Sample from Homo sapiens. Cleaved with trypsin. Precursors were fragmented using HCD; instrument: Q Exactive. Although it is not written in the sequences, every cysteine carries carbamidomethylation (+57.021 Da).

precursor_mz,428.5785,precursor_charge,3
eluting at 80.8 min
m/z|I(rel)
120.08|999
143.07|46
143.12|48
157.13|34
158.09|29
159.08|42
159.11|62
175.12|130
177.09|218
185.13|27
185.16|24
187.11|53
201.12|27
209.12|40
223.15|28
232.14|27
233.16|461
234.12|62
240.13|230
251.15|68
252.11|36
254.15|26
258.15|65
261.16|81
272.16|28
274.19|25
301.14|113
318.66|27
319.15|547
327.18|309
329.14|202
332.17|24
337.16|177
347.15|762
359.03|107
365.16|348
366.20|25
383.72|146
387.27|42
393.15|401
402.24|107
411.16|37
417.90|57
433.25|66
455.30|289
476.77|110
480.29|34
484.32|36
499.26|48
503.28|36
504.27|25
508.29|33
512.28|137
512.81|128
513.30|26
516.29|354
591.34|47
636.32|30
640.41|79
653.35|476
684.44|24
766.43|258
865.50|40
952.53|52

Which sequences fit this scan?
FLASVLHNGLGR
Posterior probability: 99%
Alternatives: none close

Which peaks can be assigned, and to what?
{"120.08": "immonium F", "653.35": "y6", "233.16": "a2", "516.29": "y5", "327.18": "y6^2+", "766.43": "y7", "240.13": "internal ASV-H2O", "383.72": "y7^2+", "512.28": "y10^2+", "175.12": "y1", "476.77": "y9^2+", "402.24": "y4", "261.16": "b2", "251.15": "internal LH", "433.25": "y8^2+", "258.15": "internal ASV", "159.11": "internal SV-CO", "187.11": "internal SV", "952.53": "y9", "499.26": "y5-NH3", "159.08": "internal AS", "865.50": "y8", "252.11": "internal HN", "503.28": "y10-H2O^2+", "157.13": "internal LA-CO", "636.32": "y6-NH3", "158.09": "y1-NH3", "272.16": "internal LAS", "223.15": "internal LH-CO", "185.13": "internal LA", "318.66": "y6-NH3^2+", "232.14": "y2", "254.15": "internal LAS-H2O"}

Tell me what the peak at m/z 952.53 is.
Peak m/z 952.53 -> y9: the last 9 residues (SVLHNGLGR), charge 1+.

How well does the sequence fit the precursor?
The expected m/z is 428.5788, making the error -0.7 ppm.

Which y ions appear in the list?
y1, y2, y4, y5, y6, y7, y8, y9 and y10.